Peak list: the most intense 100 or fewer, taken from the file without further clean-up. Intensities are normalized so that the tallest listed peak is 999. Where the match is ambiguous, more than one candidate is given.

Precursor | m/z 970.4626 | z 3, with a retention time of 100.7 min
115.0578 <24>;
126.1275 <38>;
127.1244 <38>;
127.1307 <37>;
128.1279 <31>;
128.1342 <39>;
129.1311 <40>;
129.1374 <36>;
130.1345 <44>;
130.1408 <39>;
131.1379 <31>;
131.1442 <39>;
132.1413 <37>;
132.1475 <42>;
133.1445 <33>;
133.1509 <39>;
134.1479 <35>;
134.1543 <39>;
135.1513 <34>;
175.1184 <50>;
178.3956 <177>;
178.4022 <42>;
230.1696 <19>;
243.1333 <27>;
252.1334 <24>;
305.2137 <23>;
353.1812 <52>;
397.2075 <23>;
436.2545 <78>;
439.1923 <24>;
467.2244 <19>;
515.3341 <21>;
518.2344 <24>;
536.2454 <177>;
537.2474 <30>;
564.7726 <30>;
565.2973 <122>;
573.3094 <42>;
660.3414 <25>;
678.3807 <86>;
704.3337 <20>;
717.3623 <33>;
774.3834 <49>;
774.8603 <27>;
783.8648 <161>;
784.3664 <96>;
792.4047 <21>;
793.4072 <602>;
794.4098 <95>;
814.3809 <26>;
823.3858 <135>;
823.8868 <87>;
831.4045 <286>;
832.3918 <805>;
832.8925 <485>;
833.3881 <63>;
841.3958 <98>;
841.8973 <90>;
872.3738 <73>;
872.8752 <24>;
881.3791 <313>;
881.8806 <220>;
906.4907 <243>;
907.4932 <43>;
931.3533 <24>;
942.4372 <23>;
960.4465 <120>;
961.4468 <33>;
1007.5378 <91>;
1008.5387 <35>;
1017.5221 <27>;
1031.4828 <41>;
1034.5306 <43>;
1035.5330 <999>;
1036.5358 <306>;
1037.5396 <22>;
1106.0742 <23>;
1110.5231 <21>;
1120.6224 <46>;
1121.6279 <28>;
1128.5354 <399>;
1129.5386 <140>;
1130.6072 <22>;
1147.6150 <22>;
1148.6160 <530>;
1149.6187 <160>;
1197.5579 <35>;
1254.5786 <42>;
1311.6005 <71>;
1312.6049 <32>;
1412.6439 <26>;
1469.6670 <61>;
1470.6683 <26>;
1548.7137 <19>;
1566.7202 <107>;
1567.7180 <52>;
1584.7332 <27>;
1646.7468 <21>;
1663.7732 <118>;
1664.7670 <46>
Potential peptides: {"(tmtpro)-MELDLELPPGTGGS(ph)PAEGGGSGGGGGLR": "95%"}
Mods: a TMTpro tag on the N-terminus and phosphorylation on S14
Monoisotopic mass: 2908.3599 Da
Precursor mass error: +2.1 ppm
Explained intensity: 87%
Backbone bonds with an ion: 16 of 27
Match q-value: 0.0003
From protein: PPP2R1A-PPP2R2A-interacting phosphatase regulator 1 (PABIR1, Q96E09)
Organism: Homo sapiens
Order not fixed by the main ion series: P8-S14, G22-L27
Annotation: 126.1275 = tag reporter, 127.1244 = tag reporter, 127.1307 = tag reporter, 128.1279 = tag reporter, 128.1342 = tag reporter, 129.1311 = tag reporter, 129.1374 = tag reporter, 130.1345 = tag reporter, 130.1408 = tag reporter, 131.1379 = tag reporter, 131.1442 = tag reporter, 132.1413 = tag reporter, 132.1475 = tag reporter, 133.1445 = tag reporter, 133.1509 = tag reporter, 134.1479 = tag reporter, 134.1543 = tag reporter, 135.1513 = tag reporter, 175.1184 = y1, 243.1333 = internal EL, 252.1334 = internal PPG, 305.2137 = intact tag, 353.1812 = internal PPGT, 436.2545 = b1, 467.2244 = internal PPGTGG, 564.7726 = y14++, 565.2973 = b2, 573.3094 = y7, 660.3414 = y8, 678.3807 = b3, 717.3623 = y9, 774.3834 = y10, 783.8648 = y20-H3PO4++, 784.3664 = y20-H3PO4++ isotope, 793.4072 = b4, 794.4098 = b4 isotope, 814.3809 = y11-NH3, 831.4045 = y11, 832.3918 = y21-H3PO4++, 832.8925 = y21-H3PO4++ isotope, 833.3881 = y21-H3PO4++ 2nd isotope, 872.3738 = y21-H2O++, 872.8752 = y21-H2O++ isotope, 881.3791 = y21++, 881.8806 = y21++ isotope, 906.4907 = b5, 907.4932 = b5 isotope, 942.4372 = y12-H2O, 960.4465 = y12, 961.4468 = y12 isotope, 1007.5378 = a6, 1008.5387 = a6 isotope, 1017.5221 = b6-H2O, 1031.4828 = y13, 1035.5330 = b6, 1036.5358 = b6 isotope, 1037.5396 = b6 2nd isotope, 1110.5231 = y14-H2O, 1120.6224 = a7, 1121.6279 = a7 isotope, 1128.5354 = y14, 1129.5386 = y14 isotope, 1130.6072 = b7-H2O, 1148.6160 = b7, 1149.6187 = b7 isotope, 1197.5579 = y15-H3PO4, 1254.5786 = y16-H3PO4, 1311.6005 = y17-H3PO4, 1312.6049 = y17-H3PO4 isotope, 1412.6439 = y18-H3PO4, 1469.6670 = y19-H3PO4, 1470.6683 = y19-H3PO4 isotope, 1566.7202 = y20-H3PO4, 1567.7180 = y20-H3PO4 isotope, 1663.7732 = y21-H3PO4, 1664.7670 = y21-H3PO4 isotope

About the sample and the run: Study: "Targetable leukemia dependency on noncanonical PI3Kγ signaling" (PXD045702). The analysed material came from Homo sapiens. The protein sample was treated with trypsin for digestion. Spectra were acquired by HCD fragmentation; the instrument was Orbitrap Fusion Lumos.